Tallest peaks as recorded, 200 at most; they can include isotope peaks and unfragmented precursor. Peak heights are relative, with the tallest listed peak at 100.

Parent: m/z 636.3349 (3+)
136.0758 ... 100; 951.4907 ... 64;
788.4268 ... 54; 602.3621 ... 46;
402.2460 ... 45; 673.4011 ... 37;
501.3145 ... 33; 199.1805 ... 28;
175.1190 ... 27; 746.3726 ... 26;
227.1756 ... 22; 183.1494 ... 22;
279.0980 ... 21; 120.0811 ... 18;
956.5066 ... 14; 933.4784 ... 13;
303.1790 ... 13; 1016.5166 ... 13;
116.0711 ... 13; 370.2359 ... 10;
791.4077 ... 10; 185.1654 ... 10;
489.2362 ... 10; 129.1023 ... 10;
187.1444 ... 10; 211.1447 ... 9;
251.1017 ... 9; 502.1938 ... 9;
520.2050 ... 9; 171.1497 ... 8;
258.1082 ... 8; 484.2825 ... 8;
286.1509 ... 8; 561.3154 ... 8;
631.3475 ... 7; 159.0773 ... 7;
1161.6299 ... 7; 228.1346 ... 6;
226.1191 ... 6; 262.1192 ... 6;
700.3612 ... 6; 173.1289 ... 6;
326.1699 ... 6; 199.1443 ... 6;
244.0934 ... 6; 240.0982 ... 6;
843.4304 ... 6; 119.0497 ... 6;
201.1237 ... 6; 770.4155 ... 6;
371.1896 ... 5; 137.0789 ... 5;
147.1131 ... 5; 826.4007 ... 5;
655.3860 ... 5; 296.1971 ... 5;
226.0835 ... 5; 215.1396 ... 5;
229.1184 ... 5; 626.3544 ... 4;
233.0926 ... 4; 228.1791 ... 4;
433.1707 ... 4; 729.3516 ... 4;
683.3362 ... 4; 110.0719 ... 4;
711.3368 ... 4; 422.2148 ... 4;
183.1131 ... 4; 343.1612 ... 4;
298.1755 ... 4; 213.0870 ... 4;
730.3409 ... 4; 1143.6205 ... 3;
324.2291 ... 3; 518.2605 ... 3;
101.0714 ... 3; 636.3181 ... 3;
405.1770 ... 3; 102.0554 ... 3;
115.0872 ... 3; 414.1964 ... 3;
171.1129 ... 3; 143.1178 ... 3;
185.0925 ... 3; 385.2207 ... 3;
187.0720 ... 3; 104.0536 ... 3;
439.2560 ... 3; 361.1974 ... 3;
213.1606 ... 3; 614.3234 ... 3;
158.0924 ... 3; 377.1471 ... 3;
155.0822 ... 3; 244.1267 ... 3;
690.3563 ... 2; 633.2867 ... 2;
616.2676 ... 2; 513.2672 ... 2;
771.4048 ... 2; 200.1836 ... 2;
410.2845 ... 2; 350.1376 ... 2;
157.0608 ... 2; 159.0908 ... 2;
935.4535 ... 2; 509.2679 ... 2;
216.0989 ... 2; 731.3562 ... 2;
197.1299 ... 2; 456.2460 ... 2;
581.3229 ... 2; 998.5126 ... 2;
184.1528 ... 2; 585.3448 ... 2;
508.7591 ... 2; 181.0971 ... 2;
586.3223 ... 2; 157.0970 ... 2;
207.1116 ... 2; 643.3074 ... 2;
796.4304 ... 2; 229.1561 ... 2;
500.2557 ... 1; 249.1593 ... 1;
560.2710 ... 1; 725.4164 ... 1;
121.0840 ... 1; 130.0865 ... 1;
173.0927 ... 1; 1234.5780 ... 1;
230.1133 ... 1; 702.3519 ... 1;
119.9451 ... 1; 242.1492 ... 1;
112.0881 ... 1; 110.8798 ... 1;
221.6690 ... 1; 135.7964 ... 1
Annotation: y1 +R (175.1190) | y2 +Q (303.1790) | y3 +V (402.2460) | y4 +V (501.3145) | y5 +T (602.3621) | y6 +A (673.4011) | y7 +D (788.4268) | y8 +Y (951.4907) | y10 +PI (1161.6299) | y10^2 (581.3229) | b2 +IL (227.1756) | b3 +E(+14.02) (370.2359) | b4 +N (484.2825) | b5 +F (631.3475) | b6 +D (746.3726) | b7 +P (843.4304) | b8 +I (956.5066) | y1-NH3 (158.0924) | y2-NH3 (286.1509) | y3-NH3 (385.2207) | y6-H2O (655.3860) | y7-H2O (770.4155) | y7-NH3 (771.4048) | y8-H2O (933.4784) | y10-H2O (1143.6205) | b5-NH3 (614.3234) | b6-NH3 (729.3516) | b7-NH3 (826.4007) | a2 (199.1805) | int. AT-H2O (155.0822) | int. DA-CO (159.0773) | int. VV-CO (171.1497) | int. AT (173.0927) | int. TV-CO (173.1289) | int. TV-H2O (183.1131) | int. PI-CO (183.1494) | int. DP-CO (185.0925) | int. DA (187.0720) | int. VV (199.1443) | int. TV (201.1237) | int. PI (211.1447) | int. DP (213.0870) | int. VQ (228.1346) | int. E(+14.02)N-CO (230.1133) | int. E(+14.02)N-H2O (240.0982) | int. YD-CO (251.1017) | int. E(+14.02)N (258.1082) | int. NF (262.1192) | int. YD (279.0980) | int. DPI (326.1699) | int. YDA (350.1376) | int. NFD (377.1471) | int. E(+14.02)NF (405.1770) | int. DPIY (489.2362) | int. LE(+14.02)NF (518.2605) | int. E(+14.02)NFD (520.2050) | int. PIYDA (560.2710) | imm(Q) (101.0714) | imm(R-NH3) (112.0881) | imm(F) (120.0811) | imm(Y) (136.0758) | imm(F) iso1 (121.0840) | imm(Y) iso1 (137.0789) | int. PI-CO iso1 (184.1528) | a2 iso1 (200.1836) | b2 iso1 (228.1791)
Best candidate: ILE(+14.02)NFDPIYDATVVQR, probability 90%
Modifications: methylation on E3
Monoisotopic mass: 1905.9836 Da
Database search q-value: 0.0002
Species: Bacillus subtilis
Precursor neutral mass: 1905.983 Da
Residues the ladder does not order: none

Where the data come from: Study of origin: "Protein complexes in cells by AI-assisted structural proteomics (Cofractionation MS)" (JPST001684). Sample organism: Bacillus subtilis subsp. subtilis str. 168. Conditions of this sample: strain: 168. The enzyme used for digestion was trypsin. What were the spectra measured on? Q Exactive.